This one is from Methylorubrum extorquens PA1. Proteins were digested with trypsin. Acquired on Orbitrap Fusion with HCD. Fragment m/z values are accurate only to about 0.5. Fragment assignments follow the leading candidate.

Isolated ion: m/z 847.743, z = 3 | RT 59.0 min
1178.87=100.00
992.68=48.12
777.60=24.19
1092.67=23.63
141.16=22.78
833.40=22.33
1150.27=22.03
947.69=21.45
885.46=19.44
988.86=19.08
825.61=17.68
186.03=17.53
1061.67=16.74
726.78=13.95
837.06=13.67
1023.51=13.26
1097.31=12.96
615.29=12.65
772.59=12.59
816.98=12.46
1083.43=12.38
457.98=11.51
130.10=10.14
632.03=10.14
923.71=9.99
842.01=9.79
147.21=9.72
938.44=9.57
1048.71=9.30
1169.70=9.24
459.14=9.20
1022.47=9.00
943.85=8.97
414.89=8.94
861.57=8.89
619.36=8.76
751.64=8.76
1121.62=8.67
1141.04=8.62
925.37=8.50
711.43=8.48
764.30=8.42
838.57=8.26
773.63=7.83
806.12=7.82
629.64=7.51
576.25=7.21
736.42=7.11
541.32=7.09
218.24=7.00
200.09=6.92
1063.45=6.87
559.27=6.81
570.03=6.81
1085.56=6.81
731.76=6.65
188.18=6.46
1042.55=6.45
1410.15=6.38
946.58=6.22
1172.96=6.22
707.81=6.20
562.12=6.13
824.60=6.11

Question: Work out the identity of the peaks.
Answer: 147.21 -> y1 +K | 218.24 -> y2 +A | 992.68 -> y10 | 777.60 -> y14 2+ | 885.46 -> y16 2+ +TD | 1092.67 -> y20 2+ | 1150.27 -> y21 2+ +D | 1178.87 -> y22 2+ +G | 772.59 -> b7 | 559.27 -> b10 2+ +TDE | 861.57 -> b15 2+ | 947.69 -> b17 2+ +AT | 1061.67 -> b19 2+ +VE | 1097.31 -> b20 2+ +A | 1169.70 -> y22-H2O 2+ | 541.32 -> b5-NH3 | 842.01 -> p-H2O 3+ | 773.63 -> b7 13C

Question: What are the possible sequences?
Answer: [Carbamidomethyl]-KGDTVVDTDEYIRDGATVEAMAK - probable, 90%

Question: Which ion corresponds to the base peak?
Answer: That's y22 2+ at m/z 1178.87, in other words the last 22 residues (GDTVVDTDEYIRDGATVEAMAK), charge 2+.

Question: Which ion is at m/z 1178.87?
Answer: Identity of m/z 1178.87: y22 2+ - the last 22 residues (GDTVVDTDEYIRDGATVEAMAK), charge 2+.